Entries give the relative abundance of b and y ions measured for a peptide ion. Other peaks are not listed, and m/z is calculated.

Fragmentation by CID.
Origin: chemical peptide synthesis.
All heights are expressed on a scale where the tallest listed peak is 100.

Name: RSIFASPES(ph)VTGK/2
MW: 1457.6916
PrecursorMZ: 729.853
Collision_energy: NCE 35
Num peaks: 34
244.140 21 b2
305.182 36 y3
331.685 3 b6²⁺
350.649 4 y6²⁺
357.224 25 b3
380.211 4 b7²⁺
399.176 5 y7²⁺
404.250 24 y4
442.692 7 y8²⁺
444.732 9 b8²⁺
478.210 12 y9²⁺
504.293 29 b4
528.232 6 b9²⁺
551.744 6 y10²⁺
571.249 27 y5
575.330 54 b5
608.286 22 y11²⁺
628.290 27 b11²⁺
651.802 16 y12²⁺
656.800 19 b12²⁺
662.362 100 b6
700.291 38 y6
759.415 4 b7
797.344 34 y7
884.376 27 y8
888.457 21 b8
955.413 10 y9
1055.456 4 b9
1102.482 28 y10
1154.524 4 b10
1215.566 36 y11
1255.572 1 b11
1302.598 3 y12
1312.593 13 b12

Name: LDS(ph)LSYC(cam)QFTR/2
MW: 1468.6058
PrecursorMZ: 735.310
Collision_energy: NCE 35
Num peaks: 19
229.118 5 b2
276.167 12 y2
396.117 5 b3
423.235 24 y3
437.697 2 y6²⁺
481.213 4 y7²⁺
509.201 5 b4
537.755 2 y8²⁺
551.294 32 y4
596.233 11 b5
621.255 4 y9²⁺
678.768 12 y10²⁺
711.324 76 y5
874.388 61 y6
919.327 1 b7
961.420 100 y7
1074.504 8 y8
1241.502 7 y9
1295.501 2 b10

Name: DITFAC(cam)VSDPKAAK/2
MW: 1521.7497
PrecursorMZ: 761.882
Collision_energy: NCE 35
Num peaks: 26
229.118 2 b2
289.187 6 y3
330.166 5 b3
417.282 5 y4
477.234 3 b4
488.250 5 y9²⁺
514.335 100 y5
523.769 5 y10²⁺
548.271 11 b5
597.303 18 y11²⁺
629.362 13 y6
647.827 48 y12²⁺
688.829 2 b13²⁺
704.369 16 y13²⁺
708.302 8 b6
716.394 51 y7
807.371 18 b7
815.462 23 y8
894.403 6 b8
975.493 52 y9
1009.430 22 b9
1046.530 38 y10
1193.598 10 y11
1294.646 5 y12
1305.614 5 b12
1376.651 8 b13

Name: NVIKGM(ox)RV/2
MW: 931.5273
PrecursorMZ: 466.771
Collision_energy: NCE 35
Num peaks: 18
214.119 50 b2
228.152 2 b4²⁺
239.626 2 y4²⁺
274.187 3 y2
303.673 6 y5²⁺
327.203 44 b3
360.215 100 y6²⁺
408.231 66 b7²⁺
409.749 17 y7²⁺
421.223 23 y3
455.298 5 b4
478.244 81 y4
512.319 1 b5
606.339 91 y5
659.354 3 b6
719.423 82 y6
815.456 31 b7
818.492 1 y7

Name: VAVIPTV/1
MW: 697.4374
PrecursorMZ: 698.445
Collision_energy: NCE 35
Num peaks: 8
219.134 3 y2
270.181 11 b3
316.187 100 y3
383.265 26 b4
429.271 9 y4
480.318 3 b5
528.339 3 y5
581.366 7 b6

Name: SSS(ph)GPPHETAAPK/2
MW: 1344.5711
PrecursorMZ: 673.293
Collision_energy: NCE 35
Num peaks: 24
244.166 11 y2
315.203 4 y3
377.198 1 y7²⁺
386.240 2 y4
425.725 2 y8²⁺
474.251 10 y9²⁺
487.287 9 y5
502.762 100 y10²⁺
516.195 2 b10²⁺
551.714 11 b11²⁺
586.261 18 y11²⁺
593.197 2 b6
600.240 7 b12²⁺
616.330 38 y6
629.777 2 y12²⁺
730.256 1 b7
753.389 2 y7
850.442 8 y8
859.298 3 b8
947.495 6 y9
1004.516 24 y10
1031.383 3 b10
1102.420 12 b11
1199.473 1 b12

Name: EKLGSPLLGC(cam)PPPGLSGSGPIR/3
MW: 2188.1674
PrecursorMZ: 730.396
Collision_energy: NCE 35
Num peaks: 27
442.277 2 y4
470.764 3 y10²⁺
515.282 1 b5
519.291 10 y11²⁺
528.281 2 b10²⁺
529.309 1 y5
567.817 100 y12²⁺
576.808 1 b11²⁺
586.331 5 y6
612.335 1 b6
625.334 2 b12²⁺
647.832 4 y13²⁺
673.363 10 y7
676.343 6 y14²⁺
702.371 2 b14²⁺
758.913 3 b15²⁺
786.447 2 y8
802.429 3 b16²⁺
838.503 13 b8
843.468 2 y9
881.469 1 y18²⁺
895.525 2 b9
940.521 10 y10
966.522 5 y20²⁺
1037.574 18 y11
1055.555 22 b10
1134.627 11 y12

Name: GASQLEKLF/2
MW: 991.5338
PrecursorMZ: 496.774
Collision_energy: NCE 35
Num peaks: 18
166.086 33 y1
216.098 5 b3
279.170 13 y2
344.156 2 b4
357.693 3 b7²⁺
389.229 2 y6²⁺
407.265 10 y3
414.235 16 b8²⁺
432.745 20 y7²⁺
457.241 13 b5
468.263 6 y8²⁺
536.308 17 y4
586.283 9 b6
649.392 12 y5
714.378 20 b7
777.451 2 y6
827.462 100 b8
864.483 2 y7

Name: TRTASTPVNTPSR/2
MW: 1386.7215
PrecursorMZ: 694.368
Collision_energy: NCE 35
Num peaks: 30
258.156 17 b2
262.151 3 y2
358.190 2 b7²⁺
359.204 23 y3
385.711 6 y7²⁺
407.725 5 b8²⁺
430.241 8 b4
436.235 2 y8²⁺
460.251 7 y4
464.746 7 b9²⁺
479.751 2 y9²⁺
515.270 9 y10²⁺
517.273 15 b5
563.796 1 b11²⁺
565.794 9 y11²⁺
574.294 19 y5
607.312 8 b12²⁺
618.321 23 b6
643.844 34 y12²⁺
673.363 60 y6
715.373 3 b7
770.416 100 y7
814.442 24 b8
871.463 22 y8
928.485 29 b9
958.495 34 y9
1029.532 58 y10
1126.585 2 b11
1130.580 63 y11
1213.617 17 b12

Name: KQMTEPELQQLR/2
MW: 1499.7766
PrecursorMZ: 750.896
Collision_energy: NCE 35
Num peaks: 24
257.161 2 b2
288.203 2 y2
388.201 3 b3
416.262 3 y3
442.253 5 y7²⁺
489.249 3 b4
544.320 7 y4
557.299 1 y9²⁺
618.292 19 b5
657.404 11 y5
663.840 2 b11²⁺
686.848 8 y11²⁺
715.344 2 b6
786.447 2 y6
844.387 4 b7
883.500 100 y7
957.471 2 b8
1012.542 16 y8
1085.530 2 b9
1113.590 26 y9
1213.588 1 b10
1244.630 31 y10
1326.672 2 b11
1372.689 8 y11